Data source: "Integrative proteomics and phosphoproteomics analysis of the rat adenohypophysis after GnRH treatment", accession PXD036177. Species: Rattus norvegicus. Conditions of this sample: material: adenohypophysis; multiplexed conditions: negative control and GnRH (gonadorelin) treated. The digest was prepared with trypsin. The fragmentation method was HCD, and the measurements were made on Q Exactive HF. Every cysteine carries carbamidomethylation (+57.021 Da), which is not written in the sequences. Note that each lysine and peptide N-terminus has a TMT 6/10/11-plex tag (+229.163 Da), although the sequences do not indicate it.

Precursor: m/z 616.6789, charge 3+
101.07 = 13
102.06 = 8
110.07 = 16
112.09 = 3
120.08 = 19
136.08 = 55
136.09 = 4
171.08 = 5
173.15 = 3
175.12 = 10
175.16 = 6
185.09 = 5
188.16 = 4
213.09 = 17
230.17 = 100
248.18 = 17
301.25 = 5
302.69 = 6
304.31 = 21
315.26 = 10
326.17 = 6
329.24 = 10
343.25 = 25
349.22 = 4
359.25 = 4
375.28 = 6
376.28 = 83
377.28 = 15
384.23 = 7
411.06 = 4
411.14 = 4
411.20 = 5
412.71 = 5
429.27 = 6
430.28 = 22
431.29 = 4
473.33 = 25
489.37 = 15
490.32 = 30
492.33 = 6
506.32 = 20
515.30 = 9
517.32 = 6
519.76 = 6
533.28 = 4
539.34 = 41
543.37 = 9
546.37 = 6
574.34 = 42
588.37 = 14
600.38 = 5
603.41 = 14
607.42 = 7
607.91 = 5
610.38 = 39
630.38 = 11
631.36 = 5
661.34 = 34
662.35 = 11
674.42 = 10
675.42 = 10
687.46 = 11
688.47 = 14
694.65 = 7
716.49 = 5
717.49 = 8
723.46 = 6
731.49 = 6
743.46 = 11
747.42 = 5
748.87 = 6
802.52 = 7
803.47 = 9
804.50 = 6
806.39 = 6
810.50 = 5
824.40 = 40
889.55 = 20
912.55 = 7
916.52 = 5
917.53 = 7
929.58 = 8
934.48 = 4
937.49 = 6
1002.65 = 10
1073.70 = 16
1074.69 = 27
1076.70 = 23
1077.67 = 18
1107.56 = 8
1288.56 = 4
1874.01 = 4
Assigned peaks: 376.28 y1 +K, 539.34 y2 +Y, 610.38 y3 +A, 723.46 y4 +L, 810.50 y5 +S, 661.34 b5, 824.40 b6 +Y, 359.25 y1-NH3, 806.39 b6-H2O, 1107.56 b9-H2O, 102.06 imm E, 136.08 imm Y, 230.17 whole tag
Best hit: GGTSEYITSLAYK (confidence 0.99)
Elemental formula: C78[13C]8H136N16[15N]2O26 | Theoretical neutral mass: 1847.0082 Da | Precursor mass error: +3.6 ppm | From protein: Complement component C8 beta chain (C8b, P55314) | Location: 428-440